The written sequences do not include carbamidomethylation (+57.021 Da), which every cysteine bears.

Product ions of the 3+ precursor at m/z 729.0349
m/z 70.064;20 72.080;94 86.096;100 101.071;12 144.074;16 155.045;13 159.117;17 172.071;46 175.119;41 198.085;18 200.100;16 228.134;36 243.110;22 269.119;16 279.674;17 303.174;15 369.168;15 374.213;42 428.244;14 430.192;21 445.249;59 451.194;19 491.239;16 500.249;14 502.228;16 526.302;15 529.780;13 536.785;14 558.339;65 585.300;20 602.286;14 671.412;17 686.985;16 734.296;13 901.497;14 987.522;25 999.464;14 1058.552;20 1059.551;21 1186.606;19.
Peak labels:
175.12 → y1+
303.17 → y2+
374.21 → y3+
445.25 → y4+
558.34 → y5+
279.67 → y5++
671.41 → y6+
987.52 → y9+
1058.55 → y10+
529.78 → y10++
1186.61 → y11+
172.07 → b2+
243.11 → b3+
999.46 → b11+
585.30 → y11-NH3++
155.05 → b2-NH3+
200.10 → internal QA
228.13 → internal VQ
430.19 → internal SDNL
72.08 → immonium V
86.10 → immonium L/I
101.07 → immonium Q
1059.55 → y10+ isotope
Likeliest peptide: GNADSGVDLAVQASDNLLAAQR (99%)
Formula: C89H149N29O35
Error: +2.6 ppm
Protein match: Cytochrome Fbr (hcpG, I3R3Y9)
Position in protein: 135-156
Species: Haloferax mediterranei

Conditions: Species sampled: Haloferax mediterranei ATCC 33500. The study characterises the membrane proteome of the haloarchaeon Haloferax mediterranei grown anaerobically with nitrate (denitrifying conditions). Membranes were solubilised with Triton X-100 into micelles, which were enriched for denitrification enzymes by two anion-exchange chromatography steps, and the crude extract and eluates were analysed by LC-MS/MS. The proteins had been digested by trypsin. Fragmentation was carried out by CID.